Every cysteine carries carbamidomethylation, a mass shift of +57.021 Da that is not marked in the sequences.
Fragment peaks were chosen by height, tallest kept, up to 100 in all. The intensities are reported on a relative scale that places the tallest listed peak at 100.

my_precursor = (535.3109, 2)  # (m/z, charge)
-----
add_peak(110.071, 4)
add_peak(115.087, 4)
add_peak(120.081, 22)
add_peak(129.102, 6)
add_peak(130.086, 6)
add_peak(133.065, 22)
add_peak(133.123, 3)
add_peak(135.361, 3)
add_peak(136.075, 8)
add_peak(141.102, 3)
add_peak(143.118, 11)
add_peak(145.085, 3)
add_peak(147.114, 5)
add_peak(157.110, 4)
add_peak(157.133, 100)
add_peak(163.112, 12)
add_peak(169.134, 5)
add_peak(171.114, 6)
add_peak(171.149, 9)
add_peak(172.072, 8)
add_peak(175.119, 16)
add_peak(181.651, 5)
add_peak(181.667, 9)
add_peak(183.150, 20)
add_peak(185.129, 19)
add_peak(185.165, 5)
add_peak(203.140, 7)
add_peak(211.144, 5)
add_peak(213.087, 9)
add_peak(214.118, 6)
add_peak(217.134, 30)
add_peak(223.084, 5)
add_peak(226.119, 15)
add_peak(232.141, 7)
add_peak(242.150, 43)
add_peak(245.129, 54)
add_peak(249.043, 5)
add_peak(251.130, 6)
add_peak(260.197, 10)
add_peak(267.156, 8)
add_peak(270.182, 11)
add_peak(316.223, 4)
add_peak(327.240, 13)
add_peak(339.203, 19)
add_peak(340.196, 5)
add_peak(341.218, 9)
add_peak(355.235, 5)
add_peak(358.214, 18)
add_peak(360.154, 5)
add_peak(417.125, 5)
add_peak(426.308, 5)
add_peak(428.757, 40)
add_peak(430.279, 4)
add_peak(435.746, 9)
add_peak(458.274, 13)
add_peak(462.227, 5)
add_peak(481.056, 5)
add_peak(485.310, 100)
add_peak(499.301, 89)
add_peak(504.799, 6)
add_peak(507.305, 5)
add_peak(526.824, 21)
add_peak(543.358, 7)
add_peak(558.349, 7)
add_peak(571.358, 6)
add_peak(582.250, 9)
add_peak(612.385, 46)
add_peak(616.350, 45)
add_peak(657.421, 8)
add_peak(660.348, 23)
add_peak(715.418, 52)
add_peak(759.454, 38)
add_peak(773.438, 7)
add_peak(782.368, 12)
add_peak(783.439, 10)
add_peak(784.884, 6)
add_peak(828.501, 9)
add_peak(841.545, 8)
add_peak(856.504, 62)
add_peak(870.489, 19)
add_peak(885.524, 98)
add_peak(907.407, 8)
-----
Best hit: GGVPFLPLNR (near certain)
Modified residues: none
Calculated mass: 1068.6080 Da
Matched intensity: 24%
Cleavages seen: 5 of 9
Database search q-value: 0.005
Precursor neutral mass: 1068.607 Da
Peak identities: Imm-F = 120.081; y1-H2O = 157.110; y1 = 175.119; b3 = 214.118; internal PFL = 358.214; y7²⁺ = 428.757; y4 = 499.301; y5 = 612.385; y6 = 759.454; y7 = 856.504
Apparently also in the isolation window: AIGLVMPQLK, 2+, precursor 535.33. Ions: y1 = 147.114; b2 = 185.129; b3 = 242.150; y2 = 260.197; b4 = 355.235; y4 = 485.310; y5 = 616.350; y6 = 715.418; y7 = 828.501; y8 = 885.524

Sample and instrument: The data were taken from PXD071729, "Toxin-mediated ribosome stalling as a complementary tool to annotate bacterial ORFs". The sample under study is from Mycobacterium tuberculosis H37Rv. Digestion was done with trypsin. Recorded on Orbitrap Eclipse.